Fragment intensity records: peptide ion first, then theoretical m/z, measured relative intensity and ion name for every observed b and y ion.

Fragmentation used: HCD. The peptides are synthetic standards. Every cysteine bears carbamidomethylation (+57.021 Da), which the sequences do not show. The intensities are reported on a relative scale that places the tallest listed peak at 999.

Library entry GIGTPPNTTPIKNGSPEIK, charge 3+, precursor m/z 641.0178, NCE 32
147.113 36 "y1"
171.113 164 "b2"
228.134 59 "b3"
260.197 79 "y2"
329.182 87 "b4"
436.745 24 "y8 2+"
486.292 68 "y4"
541.814 25 "y10 2+"
592.338 11 "y11 2+"
630.346 25 "y6"
699.883 21 "y13 2+"
744.389 58 "y7"
748.409 149 "y14 2+"
796.936 999 "y15 2+"
839.426 9 "b9"
872.484 30 "y8"
875.970 71 "y17 2+"
1082.620 106 "y10"
1183.668 19 "y11"
1495.812 26 "y14"

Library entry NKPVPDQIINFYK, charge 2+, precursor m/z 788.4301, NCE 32
147.113 553 "y1"
243.145 365 "b2"
310.176 591 "y2"
326.177 196 "b6 2+"
340.198 51 "b3"
439.266 178 "b4"
457.245 78 "y3"
569.301 447 "y9 2+"
571.287 288 "y4"
618.835 36 "y10 2+"
651.346 40 "b6"
667.361 68 "y11 2+"
684.372 220 "y5"
731.409 80 "y12 2+"
779.405 29 "b7"
797.456 101 "y6"
892.489 22 "b8"
925.514 131 "y7"
1040.541 69 "y8"
1137.594 999 "y9"
1236.662 80 "y10"
1266.684 22 "b11"
1333.715 799 "y11"

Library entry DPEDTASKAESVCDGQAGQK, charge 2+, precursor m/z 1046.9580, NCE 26
275.171 7 "y2"
332.193 33 "y3"
403.230 37 "y4"
457.157 10 "b4"
558.204 17 "b5"
588.310 133 "y6"
629.241 39 "b6"
703.337 13 "y7"
716.273 37 "b7"
818.883 94 "y16 2+"
844.368 39 "b8"
863.368 60 "y8"
876.397 62 "y17 2+"
915.405 40 "b9"
940.918 48 "y18 2+"
962.436 12 "y9"
973.905 12 "b19 2+"
989.445 999 "y19 2+"
1044.448 48 "b10"
1049.468 77 "y10"
1131.480 11 "b11"
1178.511 35 "y11"
1230.548 28 "b12"
1249.548 63 "y12"
1464.675 13 "y14"
1505.606 37 "b14"

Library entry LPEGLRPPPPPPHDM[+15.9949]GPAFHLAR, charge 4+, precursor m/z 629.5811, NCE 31
175.119 108 "y1"
211.144 161 "b2"
246.156 32 "y2"
248.653 19 "y4 2+"
359.240 45 "y3"
382.227 50 "b7 2+"
406.232 33 "y7 2+"
430.753 113 "b8 2+"
479.279 83 "b9 2+"
496.299 71 "y4"
527.806 37 "b10 2+"
565.774 53 "y10 2+"
576.332 44 "b11 2+"
601.307 999 "b17 3+"
617.310 38 "y17 3+"
634.304 94 "y11 2+"
643.367 24 "y5"
669.344 29 "y18 3+"
682.830 162 "y12 2+"
726.046 370 "y20 3+"
731.356 304 "y13 2+"
757.389 25 "b21 3+"
769.060 574 "y21 3+"
779.883 156 "y14 2+"
781.069 42 "b22 3+"
801.411 681 "y22 3+"
811.457 112 "y7"
828.409 95 "y15 2+"
868.479 86 "y8"
876.936 24 "y16 2+"
925.462 71 "y17 2+"
1015.514 58 "y9"
1130.541 75 "y10"
1364.653 60 "y12"

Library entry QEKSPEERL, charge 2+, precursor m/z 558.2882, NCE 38
132.102 241 "y1"
258.108 132 "b2"
288.203 125 "y2"
322.174 69 "y5 2+"
386.203 24 "b3"
417.246 330 "y3"
429.738 29 "y7 2+"
492.741 353 "b8 2+"
546.288 78 "y4"
643.341 999 "y5"
730.373 780 "y6"
858.468 438 "y7"
987.511 83 "y8"

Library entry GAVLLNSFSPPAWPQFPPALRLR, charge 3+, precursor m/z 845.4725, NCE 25
129.066 6 "b2"
228.134 294 "b3"
341.218 327 "b4"
363.243 7 "y6 2+"
411.769 79 "y7 2+"
454.302 181 "b5"
485.303 13 "y8 2+"
568.345 34 "b6"
597.859 99 "y10 2+"
655.377 49 "b7"
690.899 26 "y11 2+"
774.944 20 "y13 2+"
802.446 26 "b8"
823.470 632 "y14 2+"
866.986 541 "y15 2+"
889.478 42 "b9"
940.520 410 "y16 2+"
984.036 414 "y17 2+"
1041.058 999 "y18 2+"
1097.600 420 "y19 2+"
1154.142 92 "y20 2+"
1203.676 11 "y21 2+"
1340.700 11 "b13"
1712.880 8 "b16"

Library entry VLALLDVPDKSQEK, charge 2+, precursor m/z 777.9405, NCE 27
147.113 74 "y1"
213.160 300 "b2"
276.155 62 "y2"
284.197 676 "b3"
397.281 395 "b4"
404.214 18 "y3"
416.214 11 "y7 2+"
465.748 19 "y8 2+"
491.246 86 "y4"
510.365 130 "b5"
523.262 22 "y9 2+"
579.804 116 "y10 2+"
619.341 175 "y5"
625.392 238 "b6"
636.346 285 "y11 2+"
640.366 7 "b12 2+"
671.864 513 "y12 2+"
704.888 18 "b13 2+"
724.460 136 "b7"
728.406 190 "y13 2+"
734.368 34 "y6"
831.421 999 "y7"
930.489 318 "y8"
936.540 15 "b9"
1045.516 667 "y9"
1151.667 10 "b11"
1158.600 486 "y10"
1271.684 118 "y11"
1279.726 27 "b12"
1342.721 148 "y12"
1408.768 45 "b13"

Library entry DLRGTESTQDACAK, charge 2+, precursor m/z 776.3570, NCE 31
147.113 165 "y1"
218.150 213 "y2"
229.118 13 "b2"
378.181 218 "y3"
385.219 65 "b3"
449.218 318 "y4"
494.738 35 "b9 2+"
543.289 11 "b5"
552.252 147 "b10 2+"
564.245 66 "y5"
587.770 53 "b11 2+"
662.302 35 "y12 2+"
667.786 9 "b12 2+"
672.331 121 "b6"
692.303 32 "y6"
718.844 999 "y13 2+"
759.363 85 "b7"
793.351 37 "y7"
860.411 92 "b8"
880.383 74 "y8"
988.469 154 "b9"
1009.425 24 "y9"
1103.496 454 "b10"
1110.473 14 "y10"
1167.495 64 "y11"
1174.533 187 "b11"
1334.564 90 "b12"
1405.601 94 "b13"

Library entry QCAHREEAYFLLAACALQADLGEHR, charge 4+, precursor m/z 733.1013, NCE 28
156.593 28 "y2 2+"
175.119 212 "y1"
289.096 77 "b2"
306.167 132 "y5 2+"
312.178 240 "y2"
363.680 45 "y6 2+"
399.199 104 "y7 2+"
441.220 127 "y3"
456.193 66 "b7 2+"
463.228 176 "y8 2+"
469.215 54 "b11 3+"
491.712 166 "b8 2+"
498.242 481 "y4"
506.910 36 "b12 3+"
519.770 194 "y9 2+"
530.589 228 "b13 3+"
554.268 110 "b14 3+"
555.289 119 "y10 2+"
573.243 279 "b9 2+"
611.326 433 "y5"
635.304 178 "y11 2+"
646.777 538 "b10 2+"
670.822 432 "y12 2+"
703.320 812 "b11 2+"
706.341 576 "y13 2+"
726.353 705 "y6"
759.862 605 "b12 2+"
762.883 438 "y14 2+"
795.380 523 "b13 2+"
797.390 999 "y7"
819.425 243 "y15 2+"
830.899 342 "b14 2+"
857.424 208 "y22 3+"
873.409 69 "b23 3+"
892.959 191 "y16 2+"
910.914 92 "b15 2+"
925.449 991 "y8"
946.433 192 "b16 2+"
1002.975 83 "b17 2+"
1038.533 246 "y9"
1109.570 176 "y10"
1269.600 80 "y11"

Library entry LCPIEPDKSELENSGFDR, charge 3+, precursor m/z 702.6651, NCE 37
175.119 743 "y1"
274.122 718 "b2"
290.146 94 "y2"
371.175 122 "b3"
437.214 70 "y3"
494.236 336 "y4"
581.268 396 "y5"
641.307 348 "y11 2+"
641.821 171 "b11 2+"
695.311 758 "y6"
698.821 107 "y12 2+"
747.347 596 "y13 2+"
763.364 32 "b13 2+"
811.868 62 "y14 2+"
824.353 677 "y7"
868.410 46 "y15 2+"
908.925 21 "b16 2+"
916.937 155 "y16 2+"
937.437 577 "y8"
1066.480 402 "y9"
1153.512 999 "y10"
1281.607 315 "y11"
1396.634 146 "y12"
1493.687 656 "y13"
1622.729 70 "y14"